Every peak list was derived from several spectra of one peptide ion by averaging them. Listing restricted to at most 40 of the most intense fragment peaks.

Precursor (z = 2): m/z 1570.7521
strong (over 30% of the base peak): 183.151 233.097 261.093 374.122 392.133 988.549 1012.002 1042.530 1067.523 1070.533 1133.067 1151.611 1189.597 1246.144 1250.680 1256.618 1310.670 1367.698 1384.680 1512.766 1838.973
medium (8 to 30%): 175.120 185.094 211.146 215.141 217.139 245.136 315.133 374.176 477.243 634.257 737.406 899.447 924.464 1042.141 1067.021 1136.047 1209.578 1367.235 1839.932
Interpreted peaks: y1 (175.120), y4 (477.243), y6 (737.406), y9 (1070.533), y10 (1256.618), y11 (1384.680), y12 (1512.766), y16²⁺ (1012.002), y18²⁺ (1133.067), y19²⁺ (1189.597), y20²⁺ (1246.144), y21²⁺ (1310.670), b2 (261.093), y17-H2O²⁺ (1067.021), y17-NH3²⁺ (1067.523), a2 (233.097)
Peptide: EMM[+15.9949]LELINQPEHFKQWFGEFISQSR [65%] or EM[+15.9949]MLELINQPEHFKQWFGEFISQSR [15%] or EMMLELINQPEH[+15.9949]FKQWFGEFISQSR [10%] or EMMLELINQP[+15.9949]EHFKQWFGEFISQSR [5%]

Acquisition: Taxonomy: Escherichia coli. The data were collected using HCD fragmentation.